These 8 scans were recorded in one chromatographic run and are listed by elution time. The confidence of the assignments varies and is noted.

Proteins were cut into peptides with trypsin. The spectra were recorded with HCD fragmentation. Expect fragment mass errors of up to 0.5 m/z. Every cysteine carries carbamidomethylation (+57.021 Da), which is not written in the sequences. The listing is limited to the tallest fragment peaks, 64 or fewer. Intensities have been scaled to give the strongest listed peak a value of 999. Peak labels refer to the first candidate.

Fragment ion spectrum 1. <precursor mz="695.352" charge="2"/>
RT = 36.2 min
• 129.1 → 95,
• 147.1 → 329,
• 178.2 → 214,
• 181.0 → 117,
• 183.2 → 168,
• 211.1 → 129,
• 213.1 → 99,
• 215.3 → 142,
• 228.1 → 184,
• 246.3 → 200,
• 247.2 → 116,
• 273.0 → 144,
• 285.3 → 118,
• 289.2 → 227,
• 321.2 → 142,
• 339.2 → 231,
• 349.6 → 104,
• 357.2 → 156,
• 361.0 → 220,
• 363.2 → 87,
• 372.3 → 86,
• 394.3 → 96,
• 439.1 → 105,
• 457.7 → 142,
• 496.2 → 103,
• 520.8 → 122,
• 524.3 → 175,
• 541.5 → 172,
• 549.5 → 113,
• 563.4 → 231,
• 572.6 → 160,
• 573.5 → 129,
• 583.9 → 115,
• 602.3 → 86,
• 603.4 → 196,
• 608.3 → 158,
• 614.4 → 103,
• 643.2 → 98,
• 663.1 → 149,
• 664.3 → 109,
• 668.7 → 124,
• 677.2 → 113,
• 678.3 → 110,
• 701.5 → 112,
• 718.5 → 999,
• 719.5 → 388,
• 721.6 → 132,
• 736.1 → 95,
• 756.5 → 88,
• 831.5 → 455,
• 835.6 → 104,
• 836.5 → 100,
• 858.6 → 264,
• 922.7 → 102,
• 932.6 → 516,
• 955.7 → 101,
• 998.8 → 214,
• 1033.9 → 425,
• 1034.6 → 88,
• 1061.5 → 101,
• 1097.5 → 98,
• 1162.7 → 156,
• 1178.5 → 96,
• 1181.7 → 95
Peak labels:
718.5 → y6
932.6 → y8
831.5 → y7
719.5 → y6 M+1
339.2 → b3-H2O
289.2 → y2
603.4 → y5
357.2 → b3
211.1 → b2-H2O
Peptide matches:
1. EVQTTIN[Deamidated]NTVNR, probable
Formula: C56H96N18O23
Monoisotopic mass: 1388.6896 Da
Share of listed intensity explained: 30%
Protein: Uncharacterized protein (DR_1483, Q9RUA8)

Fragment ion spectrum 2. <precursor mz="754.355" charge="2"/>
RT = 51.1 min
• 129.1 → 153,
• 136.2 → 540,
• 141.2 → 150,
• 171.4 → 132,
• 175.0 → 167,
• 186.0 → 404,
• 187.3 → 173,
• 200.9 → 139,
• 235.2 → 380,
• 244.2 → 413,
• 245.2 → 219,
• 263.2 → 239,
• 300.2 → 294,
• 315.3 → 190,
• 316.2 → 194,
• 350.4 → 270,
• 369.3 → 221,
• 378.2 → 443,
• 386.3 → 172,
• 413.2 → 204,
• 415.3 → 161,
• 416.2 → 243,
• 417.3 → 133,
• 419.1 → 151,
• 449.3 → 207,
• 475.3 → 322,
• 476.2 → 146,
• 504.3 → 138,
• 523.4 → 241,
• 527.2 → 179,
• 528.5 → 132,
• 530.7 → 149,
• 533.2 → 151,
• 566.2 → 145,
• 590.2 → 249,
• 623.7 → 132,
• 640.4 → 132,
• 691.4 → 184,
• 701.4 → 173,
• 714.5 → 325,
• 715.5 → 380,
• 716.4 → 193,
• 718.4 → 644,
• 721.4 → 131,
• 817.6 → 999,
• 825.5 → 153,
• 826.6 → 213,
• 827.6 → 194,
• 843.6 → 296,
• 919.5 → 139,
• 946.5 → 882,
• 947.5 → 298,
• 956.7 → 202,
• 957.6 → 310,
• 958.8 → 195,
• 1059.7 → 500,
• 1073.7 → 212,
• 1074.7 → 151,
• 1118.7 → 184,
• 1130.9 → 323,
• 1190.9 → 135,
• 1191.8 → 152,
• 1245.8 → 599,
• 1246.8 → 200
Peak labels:
817.6 → y7
946.5 → y8
718.4 → y6
1245.8 → y11
136.2 → imm Y
1059.7 → y9
378.2 → b3
235.2 → a2
1130.9 → y10
475.3 → y4
947.5 → y8 M+1
350.4 → a3
590.2 → y5
263.2 → b2
449.3 → b4
1246.8 → y11 M+1
691.4 → b6
701.4 → y6-NH3
175.0 → y1
530.7 → y9++
623.7 → y11++
Peptide matches:
1. VYDALEVQN[Deamidated]GNER, probable
2. VYDALEVQNGN[Deamidated]ER, unlikely
The doubt is over which residue is modified.
Formula: C63H98N18O25
Monoisotopic mass: 1506.6951 Da
Share of listed intensity explained: 48%

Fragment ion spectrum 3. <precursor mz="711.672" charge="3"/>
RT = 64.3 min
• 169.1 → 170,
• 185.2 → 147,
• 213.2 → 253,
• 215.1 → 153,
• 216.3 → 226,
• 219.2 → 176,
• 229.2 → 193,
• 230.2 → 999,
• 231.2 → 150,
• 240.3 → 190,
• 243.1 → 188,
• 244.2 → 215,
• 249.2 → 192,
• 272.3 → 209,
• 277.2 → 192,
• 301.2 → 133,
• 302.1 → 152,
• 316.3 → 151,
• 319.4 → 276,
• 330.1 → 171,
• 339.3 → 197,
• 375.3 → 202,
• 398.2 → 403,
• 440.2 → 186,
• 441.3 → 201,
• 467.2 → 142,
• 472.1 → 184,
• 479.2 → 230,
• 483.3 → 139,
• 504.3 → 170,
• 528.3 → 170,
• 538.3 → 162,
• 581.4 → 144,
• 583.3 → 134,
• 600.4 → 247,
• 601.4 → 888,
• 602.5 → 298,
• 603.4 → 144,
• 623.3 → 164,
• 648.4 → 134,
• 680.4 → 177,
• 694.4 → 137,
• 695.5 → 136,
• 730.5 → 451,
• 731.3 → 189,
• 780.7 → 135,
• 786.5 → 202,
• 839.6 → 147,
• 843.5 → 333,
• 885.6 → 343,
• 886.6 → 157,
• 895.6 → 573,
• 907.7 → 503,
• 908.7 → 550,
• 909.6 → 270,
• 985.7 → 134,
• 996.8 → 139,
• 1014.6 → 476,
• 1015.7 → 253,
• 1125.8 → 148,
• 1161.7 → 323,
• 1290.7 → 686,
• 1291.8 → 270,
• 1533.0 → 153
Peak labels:
601.4 → y6
1290.7 → b11
907.7 → b16++
1014.6 → b9
730.5 → y7
885.6 → b8
843.5 → y8
1161.7 → b10
602.5 → y6 M+1
319.4 → y3
1291.8 → b11 M+1
1015.7 → b9 M+1
786.5 → b7
731.3 → y7 M+1
504.3 → y5
886.6 → b8 M+1
581.4 → b10++
301.2 → y3-H2O or y6++
Peptide matches:
1. KLNEGDEVEFEIEPGQN[Deamidated]GK, likely

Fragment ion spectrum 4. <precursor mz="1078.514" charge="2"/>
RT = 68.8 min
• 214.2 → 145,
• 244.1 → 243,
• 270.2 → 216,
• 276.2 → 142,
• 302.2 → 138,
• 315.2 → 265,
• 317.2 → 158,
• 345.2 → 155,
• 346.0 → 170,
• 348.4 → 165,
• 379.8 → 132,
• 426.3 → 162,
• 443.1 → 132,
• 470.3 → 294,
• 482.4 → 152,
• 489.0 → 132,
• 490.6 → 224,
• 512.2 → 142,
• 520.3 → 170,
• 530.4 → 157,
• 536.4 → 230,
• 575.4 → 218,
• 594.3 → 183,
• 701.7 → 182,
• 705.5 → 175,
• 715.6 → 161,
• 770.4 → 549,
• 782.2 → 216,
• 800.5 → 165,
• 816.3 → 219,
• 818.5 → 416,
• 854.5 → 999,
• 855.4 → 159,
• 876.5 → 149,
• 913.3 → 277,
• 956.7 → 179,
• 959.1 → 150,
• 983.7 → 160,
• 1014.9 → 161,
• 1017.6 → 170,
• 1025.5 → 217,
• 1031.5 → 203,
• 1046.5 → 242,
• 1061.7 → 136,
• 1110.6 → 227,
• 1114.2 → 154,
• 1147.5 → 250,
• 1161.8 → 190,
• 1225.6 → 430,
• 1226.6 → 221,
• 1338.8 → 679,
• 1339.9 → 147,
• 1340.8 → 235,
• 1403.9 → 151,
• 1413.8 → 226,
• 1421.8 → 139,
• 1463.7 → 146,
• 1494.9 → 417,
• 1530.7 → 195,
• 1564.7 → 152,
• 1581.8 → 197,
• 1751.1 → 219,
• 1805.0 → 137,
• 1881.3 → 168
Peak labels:
854.5 → y7
1338.8 → y11
1225.6 → y10
1494.9 → y13
818.5 → b9
1046.5 → b11
1110.6 → y9
1226.6 → y10 M+1
575.4 → b6
1581.8 → y14
594.3 → y5
520.3 → y4-NH3
800.5 → b9-H2O
855.4 → y7 M+1
317.2 → a4
345.2 → b4
1564.7 → y14-NH3
1339.9 → y11 M+1
276.2 → y2
Peptide matches:
1. GTVSTESGVLN[Deamidated]QQPYGFNTR, likely
2. GTVSTESGVLNQQ[Deamidated]PYGFNTR, unlikely
The doubt is over which residue is modified.

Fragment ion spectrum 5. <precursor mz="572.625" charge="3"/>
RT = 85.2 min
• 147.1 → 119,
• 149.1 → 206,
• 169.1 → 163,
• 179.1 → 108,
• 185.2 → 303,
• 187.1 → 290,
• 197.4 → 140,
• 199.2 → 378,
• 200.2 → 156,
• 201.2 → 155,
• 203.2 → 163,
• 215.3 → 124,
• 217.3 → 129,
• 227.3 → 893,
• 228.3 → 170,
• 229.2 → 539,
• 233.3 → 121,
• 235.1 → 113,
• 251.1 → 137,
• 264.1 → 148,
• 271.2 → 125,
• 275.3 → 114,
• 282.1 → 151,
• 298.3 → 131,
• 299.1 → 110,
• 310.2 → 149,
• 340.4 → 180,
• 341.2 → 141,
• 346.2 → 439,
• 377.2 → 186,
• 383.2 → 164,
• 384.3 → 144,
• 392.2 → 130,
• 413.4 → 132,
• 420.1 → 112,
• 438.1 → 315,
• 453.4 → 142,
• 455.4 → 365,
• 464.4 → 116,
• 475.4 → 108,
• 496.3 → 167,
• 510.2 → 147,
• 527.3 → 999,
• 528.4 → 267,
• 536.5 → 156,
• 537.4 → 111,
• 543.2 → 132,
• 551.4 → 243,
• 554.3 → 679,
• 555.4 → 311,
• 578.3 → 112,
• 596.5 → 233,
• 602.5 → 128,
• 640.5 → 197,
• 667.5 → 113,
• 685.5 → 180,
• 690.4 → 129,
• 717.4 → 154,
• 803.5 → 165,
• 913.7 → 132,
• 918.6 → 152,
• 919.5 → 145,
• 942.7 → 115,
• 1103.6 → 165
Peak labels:
527.3 → y5
528.4 → y5 M+1
596.5 → b6-H2O
640.5 → y6
685.5 → b7
803.5 → y7
918.6 → y8
913.7 → b9
298.3 → b3-H2O
215.3 → b2
667.5 → b7-H2O
Peptide matches:
1. ITTVQAAIDYIN[Deamidated]GHQA, likely
2. ITTVQAAIDYINGHQ[Deamidated]A, unlikely
The doubt is over which residue is modified.

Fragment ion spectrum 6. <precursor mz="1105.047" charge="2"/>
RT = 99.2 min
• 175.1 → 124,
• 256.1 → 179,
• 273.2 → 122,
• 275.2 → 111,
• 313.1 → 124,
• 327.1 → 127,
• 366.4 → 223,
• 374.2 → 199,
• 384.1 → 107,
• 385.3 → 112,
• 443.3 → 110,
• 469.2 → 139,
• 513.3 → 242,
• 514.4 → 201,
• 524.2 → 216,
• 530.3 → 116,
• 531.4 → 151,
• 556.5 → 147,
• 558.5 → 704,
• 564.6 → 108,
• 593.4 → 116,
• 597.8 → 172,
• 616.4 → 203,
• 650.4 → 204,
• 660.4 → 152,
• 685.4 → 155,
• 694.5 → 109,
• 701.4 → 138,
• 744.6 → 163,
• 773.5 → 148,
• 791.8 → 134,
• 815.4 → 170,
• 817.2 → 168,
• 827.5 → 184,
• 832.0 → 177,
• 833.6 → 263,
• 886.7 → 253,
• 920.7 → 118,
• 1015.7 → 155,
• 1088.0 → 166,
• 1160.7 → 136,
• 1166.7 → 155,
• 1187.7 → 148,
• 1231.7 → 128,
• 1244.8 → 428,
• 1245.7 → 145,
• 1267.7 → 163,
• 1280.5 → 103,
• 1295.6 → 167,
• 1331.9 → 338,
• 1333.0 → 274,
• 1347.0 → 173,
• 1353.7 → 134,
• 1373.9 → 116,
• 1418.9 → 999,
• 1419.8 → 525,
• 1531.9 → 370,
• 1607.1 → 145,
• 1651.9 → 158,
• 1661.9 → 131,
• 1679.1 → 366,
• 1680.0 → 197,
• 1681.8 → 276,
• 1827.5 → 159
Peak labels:
1418.9 → y15
558.5 → y5
1419.8 → y15 M+1
1244.8 → y13
1531.9 → y16
1679.1 → y17
1331.9 → y14
1333.0 → y14 M+1
886.7 → y9
513.3 → b5-H2O
366.4 → b4-H2O
650.4 → a6
374.2 → y3
1680.0 → y17 M+1
256.1 → b3
815.4 → y8
744.6 → y7
1651.9 → b17
1166.7 → a12
1015.7 → y10
660.4 → b6-H2O
531.4 → b5
1187.7 → y12
773.5 → b7-H2O
1245.7 → y13 M+1
1661.9 → y17-NH3
175.1 → y1
Peptide matches:
1. PGTQFFLSSGTAEAAADAIAQR, confident
Formula: C96H149N27O33
Monoisotopic mass: 2208.0811 Da
Share of listed intensity explained: 57%
Protein: Exopolyphosphatase (DR_A0185, Q9RYW9)

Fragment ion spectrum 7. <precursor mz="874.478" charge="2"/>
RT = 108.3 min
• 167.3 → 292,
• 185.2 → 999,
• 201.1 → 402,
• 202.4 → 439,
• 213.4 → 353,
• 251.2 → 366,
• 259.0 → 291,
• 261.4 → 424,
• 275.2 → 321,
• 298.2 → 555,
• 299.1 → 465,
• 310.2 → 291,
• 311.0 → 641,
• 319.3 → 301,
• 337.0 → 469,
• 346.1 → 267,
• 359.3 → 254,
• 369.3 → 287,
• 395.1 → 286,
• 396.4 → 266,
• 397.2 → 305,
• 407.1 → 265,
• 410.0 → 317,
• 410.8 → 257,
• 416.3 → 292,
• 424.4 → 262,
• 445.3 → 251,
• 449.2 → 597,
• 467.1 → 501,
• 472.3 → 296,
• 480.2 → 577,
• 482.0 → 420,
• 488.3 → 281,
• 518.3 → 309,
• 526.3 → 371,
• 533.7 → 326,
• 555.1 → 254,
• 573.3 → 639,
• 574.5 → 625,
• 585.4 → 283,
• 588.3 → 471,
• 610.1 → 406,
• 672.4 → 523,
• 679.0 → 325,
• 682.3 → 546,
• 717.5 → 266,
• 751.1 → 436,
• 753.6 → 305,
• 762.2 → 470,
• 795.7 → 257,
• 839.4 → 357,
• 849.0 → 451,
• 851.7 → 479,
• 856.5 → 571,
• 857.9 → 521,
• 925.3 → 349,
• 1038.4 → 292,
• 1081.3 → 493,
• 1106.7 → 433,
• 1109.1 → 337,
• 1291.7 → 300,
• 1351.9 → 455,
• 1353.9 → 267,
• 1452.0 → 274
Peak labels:
185.2 → b2
573.3 → y5
298.2 → b3
682.3 → b7-NH3
1351.9 → y12
1106.7 → y10
482.0 → y8++
275.2 → y2
397.2 → b4
167.3 → b2-H2O
369.3 → a4
346.1 → y3
445.3 → y4
Peptide matches:
1. IAIVNMGSLFQ[Deamidated]QVAQK, probable
2. IAIVNMGSLFQQ[Deamidated]VAQK, unlikely
The doubt is over which residue is modified.
Formula: C78H130N20O23S
Monoisotopic mass: 1746.9338 Da
Share of listed intensity explained: 23%

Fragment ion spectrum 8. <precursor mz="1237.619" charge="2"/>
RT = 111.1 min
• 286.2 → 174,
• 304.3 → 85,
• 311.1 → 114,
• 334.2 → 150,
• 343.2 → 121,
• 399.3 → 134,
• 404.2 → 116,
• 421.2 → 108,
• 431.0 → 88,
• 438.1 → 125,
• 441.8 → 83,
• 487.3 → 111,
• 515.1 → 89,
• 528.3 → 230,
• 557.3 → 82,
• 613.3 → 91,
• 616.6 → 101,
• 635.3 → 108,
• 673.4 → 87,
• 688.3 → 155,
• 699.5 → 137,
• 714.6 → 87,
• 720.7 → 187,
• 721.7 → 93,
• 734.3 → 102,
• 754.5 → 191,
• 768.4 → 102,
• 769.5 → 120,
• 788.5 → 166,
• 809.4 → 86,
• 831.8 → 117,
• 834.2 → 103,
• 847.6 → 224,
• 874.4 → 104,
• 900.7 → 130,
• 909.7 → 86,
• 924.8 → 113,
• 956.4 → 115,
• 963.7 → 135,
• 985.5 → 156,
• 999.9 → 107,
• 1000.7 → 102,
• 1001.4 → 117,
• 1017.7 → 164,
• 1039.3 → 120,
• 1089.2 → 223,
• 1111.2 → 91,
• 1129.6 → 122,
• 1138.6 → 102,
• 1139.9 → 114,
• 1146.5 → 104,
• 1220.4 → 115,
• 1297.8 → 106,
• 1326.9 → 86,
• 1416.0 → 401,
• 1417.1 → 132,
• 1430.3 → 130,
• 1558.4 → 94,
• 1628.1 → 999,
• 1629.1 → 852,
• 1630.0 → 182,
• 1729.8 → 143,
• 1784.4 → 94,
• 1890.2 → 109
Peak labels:
1628.1 → y16
1629.1 → y16 M+1
1416.0 → y14
528.3 → b5
847.6 → b8
286.2 → b3
1017.7 → y10
399.3 → b4
1417.1 → y14 M+1
1129.6 → y11-NH3
1890.2 → y18
1146.5 → y11
1138.6 → b11-H2O
673.4 → y6
557.3 → a6
Peptide matches:
1. N[Deamidated]GLIEGYVPDPTAEGSAELTQALK, probable
Formula: C108H172N26O40
Monoisotopic mass: 2473.2224 Da
Share of listed intensity explained: 40%
Protein: Polyribonucleotide nucleotidyltransferase (pnp, Q9RSR1)